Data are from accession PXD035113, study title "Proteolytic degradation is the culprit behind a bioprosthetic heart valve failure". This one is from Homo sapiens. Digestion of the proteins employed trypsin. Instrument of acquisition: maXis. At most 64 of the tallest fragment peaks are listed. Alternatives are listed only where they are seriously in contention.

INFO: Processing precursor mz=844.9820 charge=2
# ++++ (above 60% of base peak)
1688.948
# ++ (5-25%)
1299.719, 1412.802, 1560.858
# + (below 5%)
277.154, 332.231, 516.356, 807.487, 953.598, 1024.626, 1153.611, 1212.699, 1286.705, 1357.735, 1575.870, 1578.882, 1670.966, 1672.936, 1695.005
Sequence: IYISGMAPRPSLAK[Carbamidomethyl]K, 70%; IYISGMAPRPSLAKK[Carbamidomethyl], 5%; anything else, 25%
These differ only in where the modification sits.
Observed mass: 1687.949 Da
Labelled peaks under the best match: [(1688.95, "precursor"), (1412.80, "y13"), (1299.72, "y12"), (1357.74, "b13"), (1212.70, "y11"), (1024.63, "y9"), (953.60, "y8"), (277.15, "b2"), (1286.71, "b12"), (1575.87, "y14"), (516.36, "y4"), (332.23, "y2")]